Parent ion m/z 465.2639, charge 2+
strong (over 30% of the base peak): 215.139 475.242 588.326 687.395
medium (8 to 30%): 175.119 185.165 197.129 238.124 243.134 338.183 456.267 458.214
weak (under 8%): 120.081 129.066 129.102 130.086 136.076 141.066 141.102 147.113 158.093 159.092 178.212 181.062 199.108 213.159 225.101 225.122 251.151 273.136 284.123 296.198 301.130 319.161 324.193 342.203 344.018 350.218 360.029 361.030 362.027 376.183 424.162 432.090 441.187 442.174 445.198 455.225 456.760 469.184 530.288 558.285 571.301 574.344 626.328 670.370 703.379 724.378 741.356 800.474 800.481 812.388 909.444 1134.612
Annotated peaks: 175.119 [y1] | 338.183 [y2] | 475.242 [y3] | 588.326 [y4] | 687.395 [y5] | 800.481 [y6] | 243.134 [b2] | 342.203 [b3] | 158.093 [y1-NH3] | 458.214 [y3-NH3] | 571.301 [y4-NH3] | 670.370 [y5-NH3] | 225.122 [b2-H2O] | 324.193 [b3-H2O] | 215.139 [a2] | 185.165 [internal LV-CO] | 213.159 [internal LV] | 251.151 [internal IH] | 273.136 [internal HY-CO] | 301.130 [internal HY] | 350.218 [internal VIH] | 136.076 [imm. Y]
Sequence: ELVIHYR
P(correct): 0.99
Molecular formula: C43H68N12O11 | Monoisotopic mass: 928.5131 Da | Matched intensity: 73% | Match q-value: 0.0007 | From protein: Dolichyl-diphosphooligosaccharide--protein glycosyltransferase subunit 1 (LOC113496782, A0A7E5VU81) | Observed mass: 928.513 Da | Residues whose order the peaks leave open: none

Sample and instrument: Species in the dataset: Spodoptera frugiperda and Trichoplusia ni. The proteins were cleaved with trypsin. Multiply charged fragments may be listed at their singly charged m/z, since the data were charge-deconvoluted.